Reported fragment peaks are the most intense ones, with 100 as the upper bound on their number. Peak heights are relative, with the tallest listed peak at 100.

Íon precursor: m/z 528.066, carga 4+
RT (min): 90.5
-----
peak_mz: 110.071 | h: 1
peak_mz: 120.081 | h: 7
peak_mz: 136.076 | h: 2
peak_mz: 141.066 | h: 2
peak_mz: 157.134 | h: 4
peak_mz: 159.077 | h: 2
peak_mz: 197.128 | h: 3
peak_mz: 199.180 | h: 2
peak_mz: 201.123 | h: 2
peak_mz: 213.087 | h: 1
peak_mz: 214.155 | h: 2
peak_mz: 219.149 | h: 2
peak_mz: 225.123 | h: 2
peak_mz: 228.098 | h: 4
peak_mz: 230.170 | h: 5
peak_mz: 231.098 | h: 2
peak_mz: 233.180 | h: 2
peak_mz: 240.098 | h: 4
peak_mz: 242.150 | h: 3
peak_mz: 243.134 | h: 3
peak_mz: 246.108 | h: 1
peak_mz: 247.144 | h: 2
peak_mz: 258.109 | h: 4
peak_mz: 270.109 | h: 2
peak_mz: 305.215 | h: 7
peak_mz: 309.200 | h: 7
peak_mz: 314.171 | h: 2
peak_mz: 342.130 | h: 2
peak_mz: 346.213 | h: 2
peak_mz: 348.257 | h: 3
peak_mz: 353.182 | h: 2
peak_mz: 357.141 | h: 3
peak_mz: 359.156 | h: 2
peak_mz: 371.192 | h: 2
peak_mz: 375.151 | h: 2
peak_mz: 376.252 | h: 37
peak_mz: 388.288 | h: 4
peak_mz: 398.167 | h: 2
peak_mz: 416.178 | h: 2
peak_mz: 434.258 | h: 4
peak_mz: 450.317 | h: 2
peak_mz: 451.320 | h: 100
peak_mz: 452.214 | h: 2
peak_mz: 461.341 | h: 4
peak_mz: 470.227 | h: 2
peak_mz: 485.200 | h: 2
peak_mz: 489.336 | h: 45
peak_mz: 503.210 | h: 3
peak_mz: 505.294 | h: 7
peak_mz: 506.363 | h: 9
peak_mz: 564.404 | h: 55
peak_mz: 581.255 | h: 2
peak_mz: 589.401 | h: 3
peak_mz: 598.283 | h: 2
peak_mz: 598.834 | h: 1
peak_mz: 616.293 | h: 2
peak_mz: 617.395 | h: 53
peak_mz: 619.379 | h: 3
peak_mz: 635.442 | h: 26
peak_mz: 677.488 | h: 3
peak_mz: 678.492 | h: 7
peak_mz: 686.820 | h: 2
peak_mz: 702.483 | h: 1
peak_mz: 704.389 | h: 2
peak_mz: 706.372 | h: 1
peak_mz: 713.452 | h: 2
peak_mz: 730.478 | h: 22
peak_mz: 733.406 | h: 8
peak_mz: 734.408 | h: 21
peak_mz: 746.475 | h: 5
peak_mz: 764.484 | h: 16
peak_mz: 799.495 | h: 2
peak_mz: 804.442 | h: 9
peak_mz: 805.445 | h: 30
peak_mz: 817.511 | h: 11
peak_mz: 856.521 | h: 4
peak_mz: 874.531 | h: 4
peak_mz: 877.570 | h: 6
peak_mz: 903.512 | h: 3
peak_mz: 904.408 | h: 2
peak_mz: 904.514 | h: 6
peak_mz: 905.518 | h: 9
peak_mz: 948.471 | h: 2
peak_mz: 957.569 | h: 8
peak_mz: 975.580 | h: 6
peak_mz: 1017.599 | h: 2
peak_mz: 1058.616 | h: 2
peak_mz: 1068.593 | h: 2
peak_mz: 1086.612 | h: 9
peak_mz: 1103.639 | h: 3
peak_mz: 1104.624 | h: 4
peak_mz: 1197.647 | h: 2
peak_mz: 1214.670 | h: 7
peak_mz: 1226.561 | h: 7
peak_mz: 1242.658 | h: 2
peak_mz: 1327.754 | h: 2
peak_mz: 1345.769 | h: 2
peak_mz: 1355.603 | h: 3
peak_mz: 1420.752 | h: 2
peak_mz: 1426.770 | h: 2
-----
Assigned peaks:
| m/z | ion |
|---|---|
| 451.320 | y1 |
| 564.404 | y2 |
| 635.442 | y3 |
| 764.484 | y4 |
| 877.570 | y5 |
| 434.258 | y13++++ |
| 376.252 | b1 |
| 489.336 | b2 |
| 617.395 | b3 |
| 730.478 | b4 |
| 817.511 | b5 |
| 874.531 | b6 |
| 975.580 | b7 |
| 1104.624 | b8 |
| 1345.769 | b10 |
| 746.475 | y4-H2O |
| 713.452 | b4-NH3 |
| 799.495 | b5-H2O |
| 856.521 | b6-H2O |
| 957.569 | b7-H2O |
| 1086.612 | b8-H2O |
| 1214.670 | b9-H2O |
| 1327.754 | b10-H2O |
| 348.257 | a1 |
| 461.341 | a2 |
| 589.401 | a3 |
| 702.483 | a4 |
| 141.066 | internal GT-H2O |
| 159.077 | internal GT |
| 201.123 | internal LS |
| 213.087 | internal TE-H2O |
| 214.155 | internal IQ-CO |
| 225.123 | internal LE-H2O |
| 228.098 | internal SGT-H2O |
| 231.098 | internal TE |
| 240.098 | internal EQ-H2O |
| 242.150 | internal IQ |
| 243.134 | internal LE |
| 246.108 | internal SGT |
| 258.109 | internal EQ |
| 314.171 | internal LEA |
| 353.182 | internal EQL-H2O |
| 359.156 | internal TEQ |
| 371.192 | internal EQL |
| 375.151 | internal SGTE |
| 416.178 | internal GTEQ |
| 305.215 | whole tag |
Candidate: [+304.2071]-AIQLSGTEQLEALK[+304.2071] - confident, 99%
Modifications: a TMTpro tag on the N-terminus and a TMTpro tag on K14
Formula: C81[13C]14H163N19[15N]4O29
Monoisotopic mass: 2108.2338 Da
Explained intensity: 69%
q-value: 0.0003
Protein: COP9 signalosome complex subunit 4 (Cops4, Q68FS2)
Neutral mass: 2108.235 Da
Order not fixed by the main ion series: none

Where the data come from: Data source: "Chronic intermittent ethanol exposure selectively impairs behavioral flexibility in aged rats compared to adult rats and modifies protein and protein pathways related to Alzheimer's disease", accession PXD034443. The sample originates from Rattus norvegicus. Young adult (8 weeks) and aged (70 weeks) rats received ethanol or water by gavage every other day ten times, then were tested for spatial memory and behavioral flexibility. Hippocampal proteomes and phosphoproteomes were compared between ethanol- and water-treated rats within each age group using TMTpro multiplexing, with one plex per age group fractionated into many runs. Conditions of this sample: material: hippocampus; time: young adult (8 weeks old at start); tmt mix: ethanol gavage and water gavage rats; fraction: 4. Digest: trypsin. Source instrument: Q Exactive HF.